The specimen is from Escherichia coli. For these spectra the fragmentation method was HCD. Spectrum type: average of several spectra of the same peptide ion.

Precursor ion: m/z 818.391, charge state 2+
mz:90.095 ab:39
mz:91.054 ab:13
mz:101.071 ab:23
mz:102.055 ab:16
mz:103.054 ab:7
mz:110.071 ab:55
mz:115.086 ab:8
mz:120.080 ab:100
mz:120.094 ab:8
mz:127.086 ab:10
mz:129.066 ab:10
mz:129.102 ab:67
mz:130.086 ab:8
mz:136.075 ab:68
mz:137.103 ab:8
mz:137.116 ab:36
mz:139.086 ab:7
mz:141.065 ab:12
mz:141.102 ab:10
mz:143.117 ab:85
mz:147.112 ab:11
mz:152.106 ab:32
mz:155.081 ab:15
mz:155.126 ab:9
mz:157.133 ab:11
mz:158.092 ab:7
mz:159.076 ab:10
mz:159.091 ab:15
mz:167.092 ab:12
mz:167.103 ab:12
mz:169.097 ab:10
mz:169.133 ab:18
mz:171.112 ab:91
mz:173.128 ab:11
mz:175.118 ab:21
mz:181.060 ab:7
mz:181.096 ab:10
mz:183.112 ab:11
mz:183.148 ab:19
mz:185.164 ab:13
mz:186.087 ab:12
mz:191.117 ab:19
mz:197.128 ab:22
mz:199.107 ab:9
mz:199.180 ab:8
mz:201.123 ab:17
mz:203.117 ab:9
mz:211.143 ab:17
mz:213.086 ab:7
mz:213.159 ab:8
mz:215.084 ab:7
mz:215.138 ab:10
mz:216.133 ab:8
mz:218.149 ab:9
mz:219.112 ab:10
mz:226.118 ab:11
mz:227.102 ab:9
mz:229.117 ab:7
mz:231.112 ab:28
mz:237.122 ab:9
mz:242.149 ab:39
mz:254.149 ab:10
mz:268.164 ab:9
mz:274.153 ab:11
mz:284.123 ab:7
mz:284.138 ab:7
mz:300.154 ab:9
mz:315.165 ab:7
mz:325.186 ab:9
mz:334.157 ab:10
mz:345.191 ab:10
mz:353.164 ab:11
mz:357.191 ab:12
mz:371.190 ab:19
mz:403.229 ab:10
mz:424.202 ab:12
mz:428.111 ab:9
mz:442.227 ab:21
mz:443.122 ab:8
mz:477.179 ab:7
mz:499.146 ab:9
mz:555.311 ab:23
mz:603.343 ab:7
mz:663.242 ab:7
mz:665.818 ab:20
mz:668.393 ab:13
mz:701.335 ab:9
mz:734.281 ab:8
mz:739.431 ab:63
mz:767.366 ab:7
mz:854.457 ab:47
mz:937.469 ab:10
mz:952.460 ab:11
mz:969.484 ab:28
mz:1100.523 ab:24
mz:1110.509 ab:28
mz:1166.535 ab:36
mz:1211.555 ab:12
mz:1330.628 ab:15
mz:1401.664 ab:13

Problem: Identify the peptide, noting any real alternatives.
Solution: AVAFM[Oxidation]MDDALLAGER[Label:13C(6)15N(4)]
Probability correct: 0.95

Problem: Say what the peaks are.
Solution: [(371.190, "y3"), (442.227, "y4"), (555.311, "y5"), (668.393, "y6"), (739.431, "y7"), (854.457, "y8"), (969.484, "y9"), (1100.523, "y10"), (171.112, "b2"), (242.149, "b3"), (952.460, "y9-NH3"), (1330.628, "y12-CH4SO"), (1401.664, "y13-CH4SO"), (143.117, "a2"), (300.154, "int. DAL"), (102.055, "imm. E"), (120.080, "imm. F")]

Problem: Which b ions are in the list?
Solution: b2 and b3.

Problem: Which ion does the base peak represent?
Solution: Assignment for m/z 120.080: imm. F, i.e. the immonium ion of phenylalanine.

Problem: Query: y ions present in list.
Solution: y3, y4, y5, y6, y7, y8, y9 and y10.